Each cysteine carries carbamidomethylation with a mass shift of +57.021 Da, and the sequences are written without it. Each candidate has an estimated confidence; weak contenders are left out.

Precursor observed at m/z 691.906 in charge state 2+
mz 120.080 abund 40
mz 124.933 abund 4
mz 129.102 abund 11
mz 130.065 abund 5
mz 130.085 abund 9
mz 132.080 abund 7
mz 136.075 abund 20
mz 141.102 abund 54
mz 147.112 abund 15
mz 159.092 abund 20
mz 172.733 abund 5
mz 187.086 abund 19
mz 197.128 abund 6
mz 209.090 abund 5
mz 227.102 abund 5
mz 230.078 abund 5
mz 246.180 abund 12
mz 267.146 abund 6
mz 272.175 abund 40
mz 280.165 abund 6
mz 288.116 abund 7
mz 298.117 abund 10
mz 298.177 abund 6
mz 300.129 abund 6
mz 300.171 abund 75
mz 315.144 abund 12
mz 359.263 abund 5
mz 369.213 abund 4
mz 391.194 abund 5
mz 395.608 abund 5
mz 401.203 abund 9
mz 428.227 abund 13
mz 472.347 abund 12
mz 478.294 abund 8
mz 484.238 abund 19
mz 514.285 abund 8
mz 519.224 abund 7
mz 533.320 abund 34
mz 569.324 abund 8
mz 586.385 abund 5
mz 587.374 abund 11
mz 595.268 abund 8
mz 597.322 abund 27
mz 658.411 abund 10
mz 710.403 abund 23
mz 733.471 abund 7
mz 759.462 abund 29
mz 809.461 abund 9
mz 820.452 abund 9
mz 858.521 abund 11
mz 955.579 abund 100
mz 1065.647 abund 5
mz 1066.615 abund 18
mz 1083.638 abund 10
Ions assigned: y1-H2O at 129.102; y1-NH3 at 130.085; y1 at 147.112; immonium W at 159.092; int(PV) at 197.128; y2 at 246.180; a2 at 272.175; int(PVT-H2O) at 280.165; int(TAD) at 288.116; int(PVT) at 298.177; b2 at 300.171; int(WQ) at 315.144; y3 at 359.263; int(PVTA) at 369.213; int(TADL) at 401.203; b3 at 428.227; y4 at 472.347; y9^2+ at 478.294; int(PVTAD) at 484.238; y10-H2O^2+ at 533.320; y5 at 587.374; int(PVTADL) at 597.322; y6 at 658.411; y7 at 759.462; y8 at 858.521; y9 at 955.579; y10-NH3 at 1066.615; y10 at 1083.638
What it could be: {"LWQPVTADLIVK": 0.99}
Chemical formula: C66H107N15O17
Share of listed intensity explained: 65%
Cleavages seen: 10 of 11
Protein: Carboxypeptidase B2 (CPB2, Q96IY4)
Residues: 53-64
Taxon: Homo sapiens

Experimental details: The sample was sourced from Homo sapiens. Sample conditions: material: L-PRF conditioned medium; extract: conditioned medium, 3 kDa ultrafiltration. Enzymatic digestion was performed using trypsin. MS/MS on LTQ Orbitrap Elite, fragmentation by HCD.